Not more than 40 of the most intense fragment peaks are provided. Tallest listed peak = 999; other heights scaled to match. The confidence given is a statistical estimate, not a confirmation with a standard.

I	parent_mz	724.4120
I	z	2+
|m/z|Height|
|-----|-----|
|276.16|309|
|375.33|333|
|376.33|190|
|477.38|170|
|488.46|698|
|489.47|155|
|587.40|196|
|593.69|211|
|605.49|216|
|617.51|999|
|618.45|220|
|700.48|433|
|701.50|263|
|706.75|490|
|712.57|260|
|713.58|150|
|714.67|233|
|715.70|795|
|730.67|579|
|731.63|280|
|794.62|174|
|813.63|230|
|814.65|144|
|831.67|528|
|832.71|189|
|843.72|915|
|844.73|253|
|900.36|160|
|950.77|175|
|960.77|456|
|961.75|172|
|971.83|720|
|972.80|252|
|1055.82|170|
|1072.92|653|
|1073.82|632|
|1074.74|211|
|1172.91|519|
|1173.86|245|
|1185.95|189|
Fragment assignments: y3 (375.33), y4 (488.46), y5 (617.51), y6 (730.67), y7 (843.72), y8 (971.83), y9 (1072.92), y10 (1185.95), y10^2 (593.69), b4 (477.38), b5 (605.49), b7 (831.67), b8 (960.77), b10 (1172.91), y6-18 (712.57), b5-18 (587.40), b7-18 (813.63), y9-17 or b9-18 (1055.82), prec-18^2 (715.70), y4+i (489.47), y5+i (618.45), y6+i (731.63), b7+i (832.71), y7+i (844.73), b8+i (961.75), y8+i (972.80), b10+i (1173.86)
Likeliest peptide: FDLTQLLELVTR
Assignment confidence: secure, 99%
Modified residues: none | Formula: C66H110N16O20 | Calculated monoisotopic mass: 1446.8082 Da | Bonds covered: 9 of 11 | Neutral mass: 1446.809 Da | Order not shown by the fragments: F1-D2, T11-R12

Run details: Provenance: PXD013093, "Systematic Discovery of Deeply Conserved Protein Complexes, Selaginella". Sample species: Selaginella moellendorffii. Protein cleavage by trypsin. MS used: Orbitrap Fusion Lumos. Low-resolution MS/MS; allow 0.5 m/z on fragment masses.